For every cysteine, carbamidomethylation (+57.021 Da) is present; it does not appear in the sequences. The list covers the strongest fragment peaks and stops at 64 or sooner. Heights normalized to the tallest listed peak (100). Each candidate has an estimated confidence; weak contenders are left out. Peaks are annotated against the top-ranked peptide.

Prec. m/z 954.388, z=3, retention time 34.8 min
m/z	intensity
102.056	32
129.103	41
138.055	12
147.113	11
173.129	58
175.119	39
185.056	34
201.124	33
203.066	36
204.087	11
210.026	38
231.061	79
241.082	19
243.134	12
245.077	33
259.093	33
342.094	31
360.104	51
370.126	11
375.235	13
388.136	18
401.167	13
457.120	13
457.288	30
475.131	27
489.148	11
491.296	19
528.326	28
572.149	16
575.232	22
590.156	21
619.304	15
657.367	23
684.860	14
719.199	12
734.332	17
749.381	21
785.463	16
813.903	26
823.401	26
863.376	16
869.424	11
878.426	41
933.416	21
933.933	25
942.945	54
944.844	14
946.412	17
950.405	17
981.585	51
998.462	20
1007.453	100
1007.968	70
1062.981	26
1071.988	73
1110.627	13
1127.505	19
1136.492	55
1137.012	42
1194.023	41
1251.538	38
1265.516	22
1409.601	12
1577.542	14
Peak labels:
m/z 175.12: y1
m/z 457.29: y4
m/z 528.33: y5
m/z 657.37: y6
m/z 785.46: y7
m/z 981.59: y9
m/z 491.30: y9(2+)
m/z 1110.63: y10
m/z 684.86: y12(2+)
m/z 749.38: y13(2+)
m/z 813.90: y14(2+)
m/z 878.43: y15(2+)
m/z 942.95: y16(2+)
m/z 1071.99: y18(2+)
m/z 1194.02: y20(2+)
m/z 1251.54: y21(2+)
m/z 231.06: b2
m/z 360.10: b3
m/z 475.13: b4
m/z 590.16: b5
m/z 719.20: b6
m/z 869.42: y15-H2O(2+)
m/z 933.93: y16-H2O(2+)
m/z 998.46: y17-H2O(2+)
m/z 1062.98: y18-H2O(2+)
m/z 1127.51: y19-H2O(2+)
m/z 342.09: b3-H2O
m/z 457.12: b4-H2O
m/z 572.15: b5-H2O
m/z 203.07: a2
m/z 241.08: internal-EE-H2O
m/z 245.08: internal-DE
m/z 259.09: internal-EE
m/z 370.13: internal-EEE-H2O
m/z 388.14: internal-EEE
m/z 489.15: internal-EDDE
m/z 102.06: imm(E)
Likeliest peptide: DDEDDEEEEEEEEEEPVKEAPGKR
Conf.: 0.99
Modifications: none
Share of listed intensity explained: 59%
Observed mass: 2860.142 Da
Stretches of unproven order: P16-V17, P21-K23

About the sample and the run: Species of origin: Homo sapiens. Experimental condition: material: bladder tissue; method: LC-MS/MS, Q Exactive HF. The fragments were produced by HCD.